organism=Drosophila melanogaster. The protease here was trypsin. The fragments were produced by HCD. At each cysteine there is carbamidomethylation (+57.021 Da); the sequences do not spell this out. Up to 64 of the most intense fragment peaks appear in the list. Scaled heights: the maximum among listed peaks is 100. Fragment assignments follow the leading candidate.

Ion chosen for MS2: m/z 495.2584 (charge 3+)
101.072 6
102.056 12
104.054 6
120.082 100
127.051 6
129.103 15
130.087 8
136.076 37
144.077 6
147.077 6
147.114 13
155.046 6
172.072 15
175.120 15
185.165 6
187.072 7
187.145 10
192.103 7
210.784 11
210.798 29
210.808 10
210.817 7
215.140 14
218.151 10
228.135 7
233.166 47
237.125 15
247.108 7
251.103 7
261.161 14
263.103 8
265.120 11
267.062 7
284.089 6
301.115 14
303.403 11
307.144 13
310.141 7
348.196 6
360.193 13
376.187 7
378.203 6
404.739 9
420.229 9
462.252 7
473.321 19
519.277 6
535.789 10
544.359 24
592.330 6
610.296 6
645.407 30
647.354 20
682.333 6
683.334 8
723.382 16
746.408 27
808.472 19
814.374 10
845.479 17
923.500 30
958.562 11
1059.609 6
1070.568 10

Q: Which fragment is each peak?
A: {"imm(F)": 120.082, "imm(Y)": 136.076, "y6": 645.407, "y8": 923.500, "y5": 544.359, "y4": 473.321, "y7": 808.472, "y1": 175.120, "b2": 172.072, "internal-YT-CO": 237.125, "b3": 301.115, "imm(E)": 102.056, "internal-YT": 265.120, "y9^2+": 535.789, "y9": 1070.568, "y7^2+": 404.739, "internal-FD": 263.103, "y8^2+": 462.252, "internal-YT-H2O": 247.108, "internal-GE": 187.072, "internal-LFD": 376.187, "b3-NH3": 284.089, "a2": 144.077, "b2-NH3": 155.046, "y10^2+": 592.330}

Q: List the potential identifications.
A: NGELFDYTAGLKR (99%)
Probably mixed in: FLYTLVVQDKEK/3 at m/z 494.95, with y1 147.114, b2 261.161, y4 519.277, y6 746.408, y7 845.479, y8 958.562, y9 1059.609